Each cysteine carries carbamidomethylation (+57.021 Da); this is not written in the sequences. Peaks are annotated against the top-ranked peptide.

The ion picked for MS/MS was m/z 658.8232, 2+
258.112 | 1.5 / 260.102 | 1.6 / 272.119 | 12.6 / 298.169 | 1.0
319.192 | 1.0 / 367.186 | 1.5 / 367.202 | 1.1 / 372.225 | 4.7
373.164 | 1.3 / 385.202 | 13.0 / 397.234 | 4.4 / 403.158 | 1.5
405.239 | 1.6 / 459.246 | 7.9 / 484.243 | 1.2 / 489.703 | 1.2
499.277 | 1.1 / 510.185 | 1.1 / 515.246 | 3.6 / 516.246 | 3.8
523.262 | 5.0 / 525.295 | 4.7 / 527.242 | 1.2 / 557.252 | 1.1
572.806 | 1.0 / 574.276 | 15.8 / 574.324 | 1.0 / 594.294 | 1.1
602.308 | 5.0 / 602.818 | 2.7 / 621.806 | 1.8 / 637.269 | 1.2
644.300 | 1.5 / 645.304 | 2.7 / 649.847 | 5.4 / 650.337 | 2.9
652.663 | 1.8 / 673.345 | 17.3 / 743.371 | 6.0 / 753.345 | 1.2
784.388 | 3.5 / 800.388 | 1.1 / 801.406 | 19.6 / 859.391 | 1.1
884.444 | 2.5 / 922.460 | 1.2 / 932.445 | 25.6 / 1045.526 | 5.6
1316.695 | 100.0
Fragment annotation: {"y_3 +PQK": 372.225, "y_4 +S": 459.246, "y_5 +D": 574.276, "y_6 +V": 673.345, "y_7 +Q": 801.406, "y_8 +M": 932.445, "y_9 +I": 1045.526, "y_9 2+": 523.262, "y_10 2+ +V": 572.806, "b_3 +DGV": 272.119, "b_4 +I": 385.202, "b_5 +M": 516.246, "b_6 +Q": 644.300, "b_7 +V": 743.371, "y_5-NH3": 557.252, "y_7-NH3": 784.388, "b_4-H2O": 367.202, "int MQ": 260.102}
Possible sequences:
1. DGVIMQVDSPQK (secure)
Modified residues: none
Intensity explained: 48%
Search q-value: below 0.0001
Precursor neutral mass: 1315.632 Da

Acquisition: The digesting enzyme was trypsin.